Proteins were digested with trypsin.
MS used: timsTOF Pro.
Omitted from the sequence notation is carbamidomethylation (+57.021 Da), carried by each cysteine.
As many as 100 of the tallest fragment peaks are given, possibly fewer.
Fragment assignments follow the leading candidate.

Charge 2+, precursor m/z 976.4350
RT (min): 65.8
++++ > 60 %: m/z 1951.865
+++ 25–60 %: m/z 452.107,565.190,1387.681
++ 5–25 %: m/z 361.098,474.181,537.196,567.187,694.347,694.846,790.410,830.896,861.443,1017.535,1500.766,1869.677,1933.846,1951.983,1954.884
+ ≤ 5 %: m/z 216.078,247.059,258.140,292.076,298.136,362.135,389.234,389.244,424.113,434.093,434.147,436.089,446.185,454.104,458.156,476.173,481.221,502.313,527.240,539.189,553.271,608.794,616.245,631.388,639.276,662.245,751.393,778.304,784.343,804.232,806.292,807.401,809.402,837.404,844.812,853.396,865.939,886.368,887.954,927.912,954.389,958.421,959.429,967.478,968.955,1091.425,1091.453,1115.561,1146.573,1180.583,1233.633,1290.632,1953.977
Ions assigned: y2-18 at 258.140, b2 at 292.076, y3 at 389.244, a3 at 424.113, b3-18 at 434.093, b3 at 452.107, internal PGSEGV at 527.240, a4 at 537.196, b4 at 565.190, y11-17^2 at 608.794, b5 at 662.245, y13^2 at 694.347, y13^2 13C at 694.846, a7 at 778.304, y6 at 790.410, b7 at 806.292, y15^2 at 830.896, y7 at 861.443, y9 at 1017.535, b10 at 1091.425, y10 at 1146.573, y12 at 1290.632, y13 at 1387.681, y14 at 1500.766, precursor at 1951.865
Proposed sequence: CMCLPGSEGVACQIIEK (confidence 99%)
Mods: only the fixed ones | Explained intensity: 67% | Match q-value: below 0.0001 | Residues whose order the peaks leave open: C1-M2, G6-S7, G9-V10, C12-I14, I15-K17